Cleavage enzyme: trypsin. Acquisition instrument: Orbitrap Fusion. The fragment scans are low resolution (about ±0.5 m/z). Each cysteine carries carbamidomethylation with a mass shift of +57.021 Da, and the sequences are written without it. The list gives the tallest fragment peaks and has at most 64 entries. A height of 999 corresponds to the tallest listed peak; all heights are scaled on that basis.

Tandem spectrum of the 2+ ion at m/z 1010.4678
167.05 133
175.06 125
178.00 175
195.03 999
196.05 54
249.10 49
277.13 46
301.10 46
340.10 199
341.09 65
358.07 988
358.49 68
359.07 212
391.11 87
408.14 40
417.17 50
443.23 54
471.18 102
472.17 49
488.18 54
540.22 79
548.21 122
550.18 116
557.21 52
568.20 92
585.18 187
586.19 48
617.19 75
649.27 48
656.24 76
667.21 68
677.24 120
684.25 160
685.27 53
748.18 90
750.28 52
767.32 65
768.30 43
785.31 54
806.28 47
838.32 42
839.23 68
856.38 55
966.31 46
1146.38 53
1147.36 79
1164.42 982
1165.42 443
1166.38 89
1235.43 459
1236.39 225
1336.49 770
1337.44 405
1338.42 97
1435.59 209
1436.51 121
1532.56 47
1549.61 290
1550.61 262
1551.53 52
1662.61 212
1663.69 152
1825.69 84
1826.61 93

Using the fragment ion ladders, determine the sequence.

Neutral mass 2018.921 Da (precursor m/z 1010.4678, 2+).

Reading the y ions from the C-terminus, with water plus a proton (19.018) as the start:
y1 175.06: +156.04 = R
y3 417.17: +242.11 = possibly E + L/I, or K/Q + N (order not shown)
y4 548.21: +131.04 = M
y5 677.24: +129.03 = E
y6 806.28: +129.04 = E
y7 966.31: +160.03 = C(+57.02)
y9 1164.42: +198.11 = possibly P + T, or V + V (order not shown)
y10 1235.43: +71.01 = A
y11 1336.49: +101.06 = T
y12 1435.59: +99.10 = V
y13 1549.61: +114.02 = N
y14 1662.61: +113.00 = L/I
y15 1825.69: +163.08 = Y
Remaining mass between the last y ion and MH+: 194.24 = possibly G + H, or P + P (order not shown)

From a start of one proton (1.007), the b ions read from the N-terminal end:
b2 195.03: +194.02 = possibly G + H, or P + P (order not shown)
b3 358.07: +163.04 = Y
b4 471.18: +113.11 = L/I
b5 585.18: +114.00 = N
b6 684.25: +99.07 = V
b7 785.31: +101.06 = T
b8 856.38: +71.07 = A

These steps get as far as (194.02 Da)YLNVTA(198.11 Da)CEEM(242.11 Da)R, leaving the gaps open. Each L may be isoleucine.

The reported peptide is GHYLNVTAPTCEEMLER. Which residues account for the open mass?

194.02 = GH (calculated 194.080)
198.11 = PT (calculated 198.100)
242.11 = LE (calculated 242.127)
Calculated mass 2018.919 Da; observed 2018.921 Da.

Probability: 99%
Peak annotations: a2+ 167.05 | y1+ 175.06 | b2-NH3+ 178.00 | b2+ 195.03 | b3-H2O+ 340.10 | b3+ 358.07 | y3+ 417.17 | a4+ 443.23 | b4+ 471.18 | y4+ 548.21 | a5+ 557.21 | b5-NH3+ 568.20 | b5+ 585.18 | b5+ isotope 586.19 | a6+ 656.24 | b6-NH3+ 667.21 | y5+ 677.24 | b6+ 684.25 | b6+ isotope 685.27 | b7-H2O+ 767.32 | b7+ 785.31 | y6+ 806.28 | b8-H2O+ 838.32 | b8-NH3+ 839.23 | b8+ 856.38 | y7+ 966.31 | y9-H2O+ 1146.38 | y9-NH3+ 1147.36 | y9+ 1164.42 | y9+ isotope 1165.42 | y10+ 1235.43 | y10+ isotope 1236.39 | y11+ 1336.49 | y11+ isotope 1337.44 | y12+ 1435.59 | y12+ isotope 1436.51 | y13-NH3+ 1532.56 | y13+ 1549.61 | y13+ isotope 1550.61 | y14+ 1662.61 | y14+ isotope 1663.69 | y15+ 1825.69 | y15+ isotope 1826.61